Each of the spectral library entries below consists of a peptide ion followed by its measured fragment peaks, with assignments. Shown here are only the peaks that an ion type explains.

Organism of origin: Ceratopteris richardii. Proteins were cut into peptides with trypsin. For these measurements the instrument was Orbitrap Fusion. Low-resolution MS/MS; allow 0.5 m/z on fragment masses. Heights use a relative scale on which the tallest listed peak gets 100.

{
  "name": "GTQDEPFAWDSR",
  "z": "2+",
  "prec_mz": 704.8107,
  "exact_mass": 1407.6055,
  "MZ": [262.06, 377.11, 513.25, 531.22, 532.33, 563.16, 564.12, 625.82, 695.59, 775.27, 878.35, 879.38, 1007.49, 1032.49, 1033.54, 1122.50, 1123.42, 1147.46, 1234.67],
  "rel_int": [8, 18, 14, 26, 8, 25, 5, 23, 100, 12, 98, 36, 9, 19, 6, 25, 15, 12, 6],
  "label": ["y2", "y3", "b5-H2O", "b5", "b5 iso1", "y4", "y4 iso1", "y10^2+", "parent-H2O^2+", "b7", "y7", "y7 iso1", "y8", "b9", "b9 iso1", "y9", "y9 iso1", "b10", "b11"]
}
Certainty: 0.99